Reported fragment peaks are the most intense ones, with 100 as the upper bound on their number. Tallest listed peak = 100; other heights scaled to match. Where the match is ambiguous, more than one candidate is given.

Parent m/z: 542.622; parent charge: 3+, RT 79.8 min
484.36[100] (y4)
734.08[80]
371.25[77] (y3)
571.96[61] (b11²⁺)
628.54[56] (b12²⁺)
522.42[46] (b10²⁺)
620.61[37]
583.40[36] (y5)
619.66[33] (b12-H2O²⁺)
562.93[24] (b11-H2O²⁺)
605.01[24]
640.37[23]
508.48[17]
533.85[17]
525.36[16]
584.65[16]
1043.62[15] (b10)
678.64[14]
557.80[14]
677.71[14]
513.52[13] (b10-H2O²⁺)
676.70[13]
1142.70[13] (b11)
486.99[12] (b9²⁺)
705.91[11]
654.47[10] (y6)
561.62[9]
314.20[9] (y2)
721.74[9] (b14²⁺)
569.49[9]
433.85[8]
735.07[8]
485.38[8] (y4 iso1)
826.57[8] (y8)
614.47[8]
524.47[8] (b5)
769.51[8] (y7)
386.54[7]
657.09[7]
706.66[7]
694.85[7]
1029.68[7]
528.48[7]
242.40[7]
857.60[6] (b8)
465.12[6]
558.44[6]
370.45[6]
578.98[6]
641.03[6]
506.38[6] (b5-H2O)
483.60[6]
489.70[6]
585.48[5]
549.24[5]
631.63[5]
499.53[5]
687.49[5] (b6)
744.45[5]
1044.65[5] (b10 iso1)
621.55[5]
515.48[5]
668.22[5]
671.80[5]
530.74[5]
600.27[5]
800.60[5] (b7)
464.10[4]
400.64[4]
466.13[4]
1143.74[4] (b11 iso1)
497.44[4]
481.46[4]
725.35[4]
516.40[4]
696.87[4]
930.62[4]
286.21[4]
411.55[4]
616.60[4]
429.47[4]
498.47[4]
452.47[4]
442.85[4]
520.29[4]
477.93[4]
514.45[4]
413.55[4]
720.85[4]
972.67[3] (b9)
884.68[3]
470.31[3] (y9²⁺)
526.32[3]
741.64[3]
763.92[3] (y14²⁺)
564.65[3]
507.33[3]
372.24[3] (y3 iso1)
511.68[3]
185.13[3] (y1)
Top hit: VSHLSYIGDAVIGER(+10) (99%)
Modified residues: a heavy SILAC label on R15; Monoisotopic mass: 1624.8448 Da; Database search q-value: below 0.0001; Protein: Bifunctional protein GlmU (glmU, Q99WA4); Species: Staphylococcus aureus; Order not shown by the fragments: S2-S5

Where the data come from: Taxon: Staphylococcus aureus subsp. aureus str. Newman. The proteins had been digested by trypsin. Fragmentation was carried out by CID. Fragment m/z values are accurate only to about 0.5.